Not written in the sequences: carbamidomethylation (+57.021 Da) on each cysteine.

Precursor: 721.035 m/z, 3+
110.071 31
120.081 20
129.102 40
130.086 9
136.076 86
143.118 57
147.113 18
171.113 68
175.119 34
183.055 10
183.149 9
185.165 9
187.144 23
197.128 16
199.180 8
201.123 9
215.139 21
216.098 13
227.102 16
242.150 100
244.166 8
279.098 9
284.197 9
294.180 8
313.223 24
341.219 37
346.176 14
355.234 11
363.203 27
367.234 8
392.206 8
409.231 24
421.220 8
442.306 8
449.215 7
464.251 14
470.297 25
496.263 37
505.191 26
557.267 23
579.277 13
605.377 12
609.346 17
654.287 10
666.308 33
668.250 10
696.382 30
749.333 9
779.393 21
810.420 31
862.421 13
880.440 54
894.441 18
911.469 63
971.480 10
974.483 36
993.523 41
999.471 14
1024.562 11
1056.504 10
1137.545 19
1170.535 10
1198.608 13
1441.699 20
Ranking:
1. KVEIPEYDYITNSISPHR (confidence 0.99)
PTMs: none
Molecular formula: C97H149N25O31
Intensity explained: 32%
Backbone bonds with an ion: 9 of 17
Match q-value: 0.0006
Neutral mass: 2160.083 Da
Peak identities: [(110.071, "imm(H)"), (136.076, "imm(Y)"), (175.119, "y_1+"), (392.206, "y_3-NH3+"), (409.231, "y_3+"), (442.306, "a_4+"), (470.297, "b_4+"), (496.263, "y_4+"), (505.191, "PEYD internal"), (609.346, "y_5+"), (810.420, "y_7+"), (894.441, "y_8-NH3+"), (911.469, "y_8+"), (974.483, "b_8+"), (1137.545, "b_9+")]

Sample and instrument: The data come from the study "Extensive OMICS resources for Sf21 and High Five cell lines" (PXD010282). The study covers Spodoptera frugiperda and Trichoplusia ni. Recorded for this sample: strain: Sf21; material: cells; extract: tryptic peptides, high pH reversed-phase prefractionated; method: MaxQuant Andromeda peak list, HCD FTMS. Protease: trypsin. Processing: isotope clusters collapsed and converted to charge 1; other peaks left as measured.